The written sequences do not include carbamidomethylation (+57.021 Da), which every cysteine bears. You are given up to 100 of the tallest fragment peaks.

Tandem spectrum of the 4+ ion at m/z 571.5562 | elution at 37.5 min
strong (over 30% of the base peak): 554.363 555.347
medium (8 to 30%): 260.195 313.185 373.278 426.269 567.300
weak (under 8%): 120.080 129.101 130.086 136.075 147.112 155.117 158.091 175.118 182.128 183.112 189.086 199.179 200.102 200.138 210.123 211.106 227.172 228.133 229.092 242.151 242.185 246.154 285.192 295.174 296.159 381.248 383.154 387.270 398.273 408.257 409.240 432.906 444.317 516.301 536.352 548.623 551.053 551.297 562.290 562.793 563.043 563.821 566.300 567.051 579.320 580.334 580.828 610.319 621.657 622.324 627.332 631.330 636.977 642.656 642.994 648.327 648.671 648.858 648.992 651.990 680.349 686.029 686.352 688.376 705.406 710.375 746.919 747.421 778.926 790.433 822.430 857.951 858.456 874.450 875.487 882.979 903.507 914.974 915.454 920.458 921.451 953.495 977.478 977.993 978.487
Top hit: QVLNNASM(ox)IHQRPLYDVLR (prob. 99%)
Modifications: oxidation on M8 | Calculated mass: 2282.1954 Da | Mass error: +0.1 ppm | Intensity explained: 23% | Bonds covered: 13 of 18 | Source protein: Eukaryotic translation initiation factor 4E-2 (ife-2, Q21693) | Residues: 165-183 | Taxon: Caenorhabditis elegans | Observed mass: 2282.196 Da | Order taken from the database: Q1-V2, P13-D16, V17-L18
Marked peaks:
y1: 175.12
y3: 387.27
y7: 875.49
y8²⁺: 516.30
y9²⁺: 580.33
y10²⁺: 648.86
y10³⁺: 432.91
y11²⁺: 705.41
y12²⁺: 778.93
y13²⁺: 822.43
y13³⁺: 548.62
y14²⁺: 857.95
y15²⁺: 914.97
y15³⁺: 610.32
y16³⁺: 648.33
y17³⁺: 686.03
b2: 228.13
y1-NH3: 158.09
y7-NH3: 858.46
y12-CH4SO²⁺: 746.92
y13-CH4SO²⁺: 790.43
y15-CH4SO²⁺: 882.98
b2-H2O: 210.12
b2-NH3: 211.11
b5-H2O: 551.30
b6-H2O: 622.32
a2: 200.14
prec-H2O⁴⁺: 567.05
prec-NH3⁴⁺: 567.30
Y immonium: 136.08
y12-CH4SO²⁺ 13C: 747.42

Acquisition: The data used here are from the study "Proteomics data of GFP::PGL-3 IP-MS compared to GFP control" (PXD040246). This sample is of Caenorhabditis elegans origin. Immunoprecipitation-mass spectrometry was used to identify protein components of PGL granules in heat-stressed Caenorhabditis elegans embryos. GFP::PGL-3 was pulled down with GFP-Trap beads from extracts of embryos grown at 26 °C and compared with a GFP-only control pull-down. Conditions of this sample: material: embryos; treatment: heat stress (26 °C); extract: GFP-Trap immunoprecipitation. Digestion of the proteins employed trypsin. The instrument in this experiment was Orbitrap Exploris 480; ions were fragmented by HCD.